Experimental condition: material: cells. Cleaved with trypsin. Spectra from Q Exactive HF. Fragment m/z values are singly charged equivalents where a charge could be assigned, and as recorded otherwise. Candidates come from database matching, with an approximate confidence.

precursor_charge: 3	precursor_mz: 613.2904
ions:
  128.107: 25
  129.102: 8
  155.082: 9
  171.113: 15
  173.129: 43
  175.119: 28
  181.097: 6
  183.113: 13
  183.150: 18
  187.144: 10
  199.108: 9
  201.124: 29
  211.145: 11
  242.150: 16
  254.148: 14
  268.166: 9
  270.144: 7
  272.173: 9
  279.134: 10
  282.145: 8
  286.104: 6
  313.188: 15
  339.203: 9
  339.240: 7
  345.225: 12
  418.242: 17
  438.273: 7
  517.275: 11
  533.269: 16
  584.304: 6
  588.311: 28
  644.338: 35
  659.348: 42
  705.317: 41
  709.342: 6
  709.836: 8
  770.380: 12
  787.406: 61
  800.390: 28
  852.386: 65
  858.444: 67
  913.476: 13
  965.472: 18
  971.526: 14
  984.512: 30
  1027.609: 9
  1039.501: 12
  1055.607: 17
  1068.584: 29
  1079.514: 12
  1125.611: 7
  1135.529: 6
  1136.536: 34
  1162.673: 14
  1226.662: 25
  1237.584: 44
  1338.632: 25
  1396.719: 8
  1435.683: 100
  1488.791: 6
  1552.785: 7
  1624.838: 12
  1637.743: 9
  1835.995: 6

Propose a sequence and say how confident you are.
{"VTSDPTTGNLFGDDKDR": 0.99}

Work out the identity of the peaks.
m/z 171.113: PT-CO internal
m/z 173.129: a2+
m/z 175.119: y1+
m/z 181.097: PT-H2O internal
m/z 183.113: b2-H2O+
m/z 199.108: PT internal
m/z 201.124: b2+
m/z 270.144: b3-H2O+
m/z 418.242: y3+
m/z 533.269: y4+
m/z 584.304: PTTGNL internal
m/z 705.317: y6+
m/z 709.342: y13-H2O++
m/z 709.836: y13-NH3++
m/z 852.386: y7+
m/z 965.472: y8+
m/z 1079.514: y9+
m/z 1136.536: y10+
m/z 1237.584: y11+
m/z 1338.632: y12+
m/z 1435.683: y13+
m/z 1637.743: y15+

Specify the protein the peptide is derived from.
Esterase (SRIMR7_14750, A0ABY3Z4L6), residues 286 to 302.

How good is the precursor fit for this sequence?
By calculation the m/z is 613.2903, which means an error of +0.2 ppm.

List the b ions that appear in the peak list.
b2.